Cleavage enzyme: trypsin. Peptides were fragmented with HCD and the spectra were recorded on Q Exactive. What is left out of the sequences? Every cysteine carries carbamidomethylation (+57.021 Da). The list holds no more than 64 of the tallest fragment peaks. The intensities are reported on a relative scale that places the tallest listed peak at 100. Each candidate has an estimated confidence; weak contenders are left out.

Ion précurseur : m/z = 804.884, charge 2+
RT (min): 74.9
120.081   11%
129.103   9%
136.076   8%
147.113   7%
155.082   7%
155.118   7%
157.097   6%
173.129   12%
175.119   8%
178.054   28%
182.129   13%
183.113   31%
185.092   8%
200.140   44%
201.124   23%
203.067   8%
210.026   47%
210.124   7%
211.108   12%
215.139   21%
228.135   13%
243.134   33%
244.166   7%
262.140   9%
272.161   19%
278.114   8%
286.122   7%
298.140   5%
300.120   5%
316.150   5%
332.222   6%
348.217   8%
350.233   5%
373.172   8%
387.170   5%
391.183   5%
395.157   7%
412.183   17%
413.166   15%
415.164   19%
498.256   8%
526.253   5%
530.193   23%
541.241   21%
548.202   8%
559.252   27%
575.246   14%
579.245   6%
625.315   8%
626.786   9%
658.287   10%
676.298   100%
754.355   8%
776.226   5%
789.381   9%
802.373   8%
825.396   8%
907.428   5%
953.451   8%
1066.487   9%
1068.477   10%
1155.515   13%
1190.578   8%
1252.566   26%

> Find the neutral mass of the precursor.
The m/z less the proton mass (1.00728), all multiplied by 2, is 1607.753 Da.

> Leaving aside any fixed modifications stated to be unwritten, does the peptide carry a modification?
No.

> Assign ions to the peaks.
{"147.11": "y1+", "262.14": "y2+", "391.18": "y3+", "579.25": "y5+", "676.30": "y6+", "789.38": "y7+", "1066.49": "y9+", "228.14": "b2+", "129.10": "y1-H2O+", "373.17": "y3-H2O+", "658.29": "y6-H2O+", "210.12": "b2-H2O+", "211.11": "b2-NH3+", "298.14": "b3-NH3+", "412.18": "b4-H2O+", "413.17": "b4-NH3+", "526.25": "b5-NH3+", "802.37": "b7-H2O+", "200.14": "a2+", "286.12": "int. PGM", "316.15": "int. SDI", "415.16": "int. PGME", "530.19": "int. PGMED", "136.08": "imm(Y)"}

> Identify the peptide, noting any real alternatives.
  QVSDIYNIPGMEDK (firm, 99%)

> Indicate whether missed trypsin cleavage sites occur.
None.

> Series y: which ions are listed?
y1, y2, y3, y5, y6, y7 and y9.

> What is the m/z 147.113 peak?
That's y1+ at m/z 147.113, in other words the last residue (K), charge 1+.